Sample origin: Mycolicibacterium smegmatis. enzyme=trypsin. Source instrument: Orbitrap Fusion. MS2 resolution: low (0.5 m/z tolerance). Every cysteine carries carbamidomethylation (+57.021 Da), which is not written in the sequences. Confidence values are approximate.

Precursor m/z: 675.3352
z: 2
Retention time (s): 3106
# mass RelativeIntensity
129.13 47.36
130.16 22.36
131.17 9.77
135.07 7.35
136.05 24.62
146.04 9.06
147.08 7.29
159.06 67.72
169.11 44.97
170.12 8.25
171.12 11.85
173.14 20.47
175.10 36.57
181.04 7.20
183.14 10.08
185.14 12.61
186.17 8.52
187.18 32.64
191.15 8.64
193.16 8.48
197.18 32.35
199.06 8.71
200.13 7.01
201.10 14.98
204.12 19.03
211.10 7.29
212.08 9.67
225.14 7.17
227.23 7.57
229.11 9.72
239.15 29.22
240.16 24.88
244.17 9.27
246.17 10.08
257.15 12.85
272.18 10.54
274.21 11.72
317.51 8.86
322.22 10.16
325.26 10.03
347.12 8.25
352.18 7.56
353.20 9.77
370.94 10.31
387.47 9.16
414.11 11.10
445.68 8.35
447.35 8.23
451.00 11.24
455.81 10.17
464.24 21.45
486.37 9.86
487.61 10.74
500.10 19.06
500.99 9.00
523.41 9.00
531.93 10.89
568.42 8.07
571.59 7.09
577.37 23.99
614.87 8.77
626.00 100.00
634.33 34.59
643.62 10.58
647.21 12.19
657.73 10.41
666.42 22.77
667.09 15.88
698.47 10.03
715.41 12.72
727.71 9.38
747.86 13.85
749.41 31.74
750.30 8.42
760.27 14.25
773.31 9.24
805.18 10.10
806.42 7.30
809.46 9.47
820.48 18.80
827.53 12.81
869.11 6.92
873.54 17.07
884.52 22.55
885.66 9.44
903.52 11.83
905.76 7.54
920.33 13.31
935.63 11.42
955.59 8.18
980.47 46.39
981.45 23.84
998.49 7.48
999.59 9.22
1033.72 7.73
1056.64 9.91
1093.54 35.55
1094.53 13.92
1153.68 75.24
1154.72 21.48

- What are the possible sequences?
  QQICADAVAFAR
Confidence: 0.99

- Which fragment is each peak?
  [(175.10, "y1"), (229.11, "a2 or y2-NH3"), (239.15, "b2-H2O"), (246.17, "y2"), (257.15, "b2"), (352.18, "b3-H2O"), (353.20, "b3-NH3"), (464.24, "y4"), (634.33, "y6"), (666.42, "parent-H2O 2+"), (749.41, "y7"), (750.30, "y7 M+1"), (820.48, "y8"), (980.47, "y9"), (981.45, "y9 M+1"), (1093.54, "y10"), (1094.53, "y10 M+1")]